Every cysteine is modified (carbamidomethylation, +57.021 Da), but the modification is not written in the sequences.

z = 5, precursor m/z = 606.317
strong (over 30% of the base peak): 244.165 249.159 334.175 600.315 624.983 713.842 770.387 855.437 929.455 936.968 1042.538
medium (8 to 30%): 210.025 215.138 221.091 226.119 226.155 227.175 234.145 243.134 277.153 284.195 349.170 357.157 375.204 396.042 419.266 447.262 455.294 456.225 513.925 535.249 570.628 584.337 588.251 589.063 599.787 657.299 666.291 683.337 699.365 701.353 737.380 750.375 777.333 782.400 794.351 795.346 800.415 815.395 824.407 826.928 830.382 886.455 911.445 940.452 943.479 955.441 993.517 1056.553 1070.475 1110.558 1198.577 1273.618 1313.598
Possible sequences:
1) VGGKLEDTELIYGILIDKDMSHPQMPK (very strong)
PTMs: none | Intensity explained: 76%
Matched peaks: {"600.315": "y5", "929.455": "b9", "855.437": "y15++", "936.968": "y16++", "244.165": "y2", "334.175": "internal-IYG", "770.387": "y13++", "1042.538": "b10", "713.842": "y12++", "249.159": "internal-IY-CO", "624.983": "y16+++", "800.415": "b8", "1070.475": "y9", "227.175": "internal-LI", "657.299": "y11++", "699.365": "b7", "447.262": "internal-LIYG", "221.091": "internal-YG", "1313.598": "y11", "911.445": "b9-H2O", "226.119": "internal-PQ", "284.195": "internal-GIL", "599.787": "y10++", "375.204": "y3", "243.134": "internal-LE", "782.400": "b8-H2O", "215.138": "internal-LE-CO", "357.157": "internal-PQM", "277.153": "internal-IY", "824.407": "y7", "455.294": "b5", "955.441": "y8", "826.928": "y14++", "993.517": "y17++", "584.337": "b6", "1198.577": "y10", "737.380": "y6", "456.225": "b9-H2O++", "513.925": "y13+++", "226.155": "y2-H2O", "570.628": "y15+++"}

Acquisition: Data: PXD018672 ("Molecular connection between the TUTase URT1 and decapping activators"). Sample origin: Arabidopsis thaliana. Proteins were proteolysed with trypsin.